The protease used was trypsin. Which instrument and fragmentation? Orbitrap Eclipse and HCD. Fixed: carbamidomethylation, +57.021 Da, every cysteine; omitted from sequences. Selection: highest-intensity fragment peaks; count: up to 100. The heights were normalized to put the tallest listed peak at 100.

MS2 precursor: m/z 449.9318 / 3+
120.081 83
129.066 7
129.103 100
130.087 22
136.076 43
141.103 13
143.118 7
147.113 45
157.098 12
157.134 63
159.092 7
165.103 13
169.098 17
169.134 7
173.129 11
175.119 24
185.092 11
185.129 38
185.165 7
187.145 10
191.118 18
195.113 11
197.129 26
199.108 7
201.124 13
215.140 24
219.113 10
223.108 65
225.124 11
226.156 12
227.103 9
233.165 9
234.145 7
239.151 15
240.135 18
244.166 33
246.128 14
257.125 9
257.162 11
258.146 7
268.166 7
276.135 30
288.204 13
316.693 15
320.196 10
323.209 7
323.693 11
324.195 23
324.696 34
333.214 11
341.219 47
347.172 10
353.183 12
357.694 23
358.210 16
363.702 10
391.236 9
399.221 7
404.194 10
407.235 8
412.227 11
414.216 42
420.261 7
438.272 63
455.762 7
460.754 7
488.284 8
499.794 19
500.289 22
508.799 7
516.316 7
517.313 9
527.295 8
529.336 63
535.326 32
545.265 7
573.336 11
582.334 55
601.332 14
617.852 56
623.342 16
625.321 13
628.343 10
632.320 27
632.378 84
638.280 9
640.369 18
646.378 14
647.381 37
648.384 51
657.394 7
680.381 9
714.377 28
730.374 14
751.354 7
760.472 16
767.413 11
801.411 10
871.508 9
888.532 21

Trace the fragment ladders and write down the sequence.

The precursor at m/z 449.9318 with charge 3+ has a neutral mass of 1346.774 Da.

y-ion ladder, read starting at the C-terminus, from H2O plus a proton (19.018):
y1 147.113: +128.095 = K
y2 244.166: +97.053 = P
y3 341.219: +97.053 = P
y4 438.272: +97.053 = P
y5 535.326: +97.054 = P
y6 632.378: +97.052 = P
y7 760.472: +128.094 = K
y8 888.532: +128.060 = Q
Whole peptide (MH+) minus the last y ion: 459.25 = a stretch of undetermined residues

So far the sequence reads <gap 459.25>QKPPPPPK, with masses in place of the unread parts.

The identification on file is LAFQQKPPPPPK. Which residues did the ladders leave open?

LAFQ weighs 459.248, for the gap of 459.25.
The whole peptide comes to 1346.771 Da, against 1346.774 measured.

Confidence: near certain, 99%
Interpreted peaks: 147.113: y1, 244.166: y2, 341.219: y3, 438.272: y4, 535.326: y5, 268.166: y5++, 632.378: y6, 316.693: y6++, 760.472: y7, 888.532: y8, 508.799: y9++, 582.334: y10++, 617.852: y11++, 185.129: b2, 407.235: b7++, 455.762: b8++, 129.103: y1-H2O, 130.087: y1-NH3, 226.156: y2-H2O, 323.209: y3-H2O, 324.195: y3-NH3, 420.261: y4-H2O, 871.508: y8-NH3, 500.289: y9-NH3++, 157.134: a2, 347.172: internal AFQ, 404.194: internal FQQ, 120.081: immonium F